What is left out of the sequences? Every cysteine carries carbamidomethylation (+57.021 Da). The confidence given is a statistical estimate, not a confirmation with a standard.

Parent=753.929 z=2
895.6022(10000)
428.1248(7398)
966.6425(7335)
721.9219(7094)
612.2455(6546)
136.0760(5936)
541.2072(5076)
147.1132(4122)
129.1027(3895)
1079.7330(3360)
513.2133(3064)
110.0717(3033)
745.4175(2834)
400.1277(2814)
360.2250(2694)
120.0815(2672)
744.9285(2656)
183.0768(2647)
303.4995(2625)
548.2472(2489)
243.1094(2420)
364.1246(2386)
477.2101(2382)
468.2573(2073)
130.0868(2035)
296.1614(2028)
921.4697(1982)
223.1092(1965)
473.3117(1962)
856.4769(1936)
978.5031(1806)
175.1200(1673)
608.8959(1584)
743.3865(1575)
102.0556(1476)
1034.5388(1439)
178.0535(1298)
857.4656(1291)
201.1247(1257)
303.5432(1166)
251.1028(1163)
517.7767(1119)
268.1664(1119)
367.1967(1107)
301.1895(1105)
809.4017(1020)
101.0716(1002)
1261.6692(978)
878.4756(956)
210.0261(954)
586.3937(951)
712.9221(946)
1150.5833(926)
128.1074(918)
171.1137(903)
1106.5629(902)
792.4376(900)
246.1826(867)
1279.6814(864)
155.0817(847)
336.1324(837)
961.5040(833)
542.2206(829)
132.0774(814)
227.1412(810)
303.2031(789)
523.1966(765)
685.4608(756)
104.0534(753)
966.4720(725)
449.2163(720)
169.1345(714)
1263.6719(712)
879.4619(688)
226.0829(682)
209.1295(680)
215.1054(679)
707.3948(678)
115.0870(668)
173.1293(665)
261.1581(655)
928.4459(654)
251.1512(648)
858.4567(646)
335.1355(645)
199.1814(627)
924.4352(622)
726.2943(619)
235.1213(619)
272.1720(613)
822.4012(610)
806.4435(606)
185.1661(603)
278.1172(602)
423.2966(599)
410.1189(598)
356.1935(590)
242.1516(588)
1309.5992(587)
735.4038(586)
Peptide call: [Formyl]-M[Oxidation]DHLAPIVILGGVK
P(correct): 0.85
Not ruled out: something else (0.15)
Modifications: formylation on the N-terminus and oxidation on M1 | Theoretical neutral mass: 1505.8276 Da | Intensity explained: 56% | Bond coverage: 11 of 13 | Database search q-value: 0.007 | Source protein: ATP synthase subunit a (atpB, A0ABT6TTQ4) | Protein positions: 1-14 | Neutral mass: 1505.843 Da | Order not shown by the fragments: M1-D2, P6-I7
Fragment matches: y9 895.6022, b3 428.1248, y10 966.6425, precursor-CH4SO^2 721.9219, b5 612.2455, b4 541.2072, y1 147.1132, y1-H2O 129.1027, y11 1079.7330, a4 513.2133, immonium H 110.0717, precursor-NH3^2 745.4175, a3 400.1277, y4 360.2250, precursor-H2O^2 744.9285, b5-CH4SO 548.2472, b3-CH4SO 364.1246, b4-CH4SO 477.2101, y1-NH3 130.0868, y5 473.3117, y12^2 608.8959, b9 1034.5388, b9^2 517.7767, b12 1261.6692, y6 586.3937, internal LG 171.1137, y2 246.1826, y3 303.2031, b4-H2O 523.1966, y7 685.4608, immonium M 104.0534, internal HL 251.1512, internal PIVI 423.2966, b3-H2O 410.1189

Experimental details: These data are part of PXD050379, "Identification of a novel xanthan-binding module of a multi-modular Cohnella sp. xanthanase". The sample analysed here came from Cohnella sp. Recorded for this sample: strain: 56 VKM B-36720; genome: JAZDQE000000000; material: culture supernatant (secretome); extract: in-gel tryptic digest. Enzyme used for proteolysis: trypsin. Tandem mass spectra were obtained on Q Exactive HF by means of HCD fragmentation.